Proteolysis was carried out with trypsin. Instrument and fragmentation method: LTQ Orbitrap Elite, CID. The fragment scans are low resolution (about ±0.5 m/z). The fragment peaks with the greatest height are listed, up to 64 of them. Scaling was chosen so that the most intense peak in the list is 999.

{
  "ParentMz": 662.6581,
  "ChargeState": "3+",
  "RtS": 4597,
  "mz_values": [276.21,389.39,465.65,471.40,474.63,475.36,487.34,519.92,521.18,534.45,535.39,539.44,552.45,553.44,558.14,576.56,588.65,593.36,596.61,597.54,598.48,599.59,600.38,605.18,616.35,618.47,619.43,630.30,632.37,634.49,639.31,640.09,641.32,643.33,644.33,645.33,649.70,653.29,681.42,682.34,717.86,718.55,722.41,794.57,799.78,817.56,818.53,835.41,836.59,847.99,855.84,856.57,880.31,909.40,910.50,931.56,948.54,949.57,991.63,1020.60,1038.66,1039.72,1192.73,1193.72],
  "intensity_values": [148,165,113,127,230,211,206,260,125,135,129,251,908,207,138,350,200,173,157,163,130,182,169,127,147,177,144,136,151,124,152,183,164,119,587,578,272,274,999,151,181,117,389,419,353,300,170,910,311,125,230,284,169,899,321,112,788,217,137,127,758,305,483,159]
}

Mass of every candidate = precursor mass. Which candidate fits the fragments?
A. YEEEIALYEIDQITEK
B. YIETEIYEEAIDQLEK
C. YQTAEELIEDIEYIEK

YQTAEELIEDIEYIEK, labeled C.

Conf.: 0.99
Labelled peaks: y2+ at 276.21 | y3+ at 389.39 | y8++ at 519.92 | b9++ at 539.44 | y4+ at 552.45 | y4+ isotope at 553.44 | y9++ at 576.56 | b5+ at 593.36 | b11-H2O++ at 644.33 | y5+ at 681.42 | y5+ isotope at 682.34 | b12++ at 717.86 | b6+ at 722.41 | y6+ at 794.57 | b13++ at 799.78 | b7+ at 835.41 | b7+ isotope at 836.59 | y14++ at 847.99 | y7+ at 909.40 | y7+ isotope at 910.50 | b8+ at 948.54 | b8+ isotope at 949.57 | y8-H2O+ at 1020.60 | y8+ at 1038.66 | y8+ isotope at 1039.72 | b10+ at 1192.73 | b10+ isotope at 1193.72